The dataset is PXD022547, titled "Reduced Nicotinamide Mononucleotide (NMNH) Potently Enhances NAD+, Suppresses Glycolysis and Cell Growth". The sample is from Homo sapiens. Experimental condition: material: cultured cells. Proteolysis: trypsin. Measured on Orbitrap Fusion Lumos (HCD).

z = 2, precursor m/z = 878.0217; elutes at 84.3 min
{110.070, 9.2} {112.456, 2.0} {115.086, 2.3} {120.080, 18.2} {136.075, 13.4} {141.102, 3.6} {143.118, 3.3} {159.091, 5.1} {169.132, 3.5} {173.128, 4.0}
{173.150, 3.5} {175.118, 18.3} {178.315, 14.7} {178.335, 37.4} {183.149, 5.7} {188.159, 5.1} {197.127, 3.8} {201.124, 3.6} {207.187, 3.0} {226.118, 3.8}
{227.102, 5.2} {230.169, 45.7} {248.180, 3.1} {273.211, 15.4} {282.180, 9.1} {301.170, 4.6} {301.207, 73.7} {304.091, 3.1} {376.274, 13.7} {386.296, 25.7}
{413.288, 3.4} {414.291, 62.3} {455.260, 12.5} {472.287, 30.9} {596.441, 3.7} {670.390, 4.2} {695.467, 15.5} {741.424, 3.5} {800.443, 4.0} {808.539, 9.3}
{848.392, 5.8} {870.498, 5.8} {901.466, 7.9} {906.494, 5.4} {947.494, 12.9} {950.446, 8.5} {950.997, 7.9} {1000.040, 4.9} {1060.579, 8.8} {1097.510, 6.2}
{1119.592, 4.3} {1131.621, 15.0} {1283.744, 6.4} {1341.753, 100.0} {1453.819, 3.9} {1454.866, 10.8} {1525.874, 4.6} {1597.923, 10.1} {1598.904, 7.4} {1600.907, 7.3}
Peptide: [+229.1629]-AIPLAIFQAEPTVR
Confidence in the match: confident
Also possible: -
Mass error: -0.3 ppm
Matched intensity: 66%
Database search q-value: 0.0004
Protein match: DNA polymerase epsilon catalytic subunit A (POLE, Q07864)
Ion assignments: 120.08 (Imm-F) | 173.13 (TV-CO internal) | 175.12 (y1) | 201.12 (TV internal) | 227.10 (EP internal) | 230.17 (tag ion) | 273.21 (a1) | 282.18 (PLA internal) | 301.21 (b1) | 386.30 (a2) | 414.29 (b2) | 455.26 (y4-NH3) | 472.29 (y4) | 670.39 (PLAIFQ internal) | 695.47 (b5) | 808.54 (b6) | 947.49 (y8) | 1060.58 (y9) | 1131.62 (y10) | 1283.74 (b10) | 1341.75 (y12)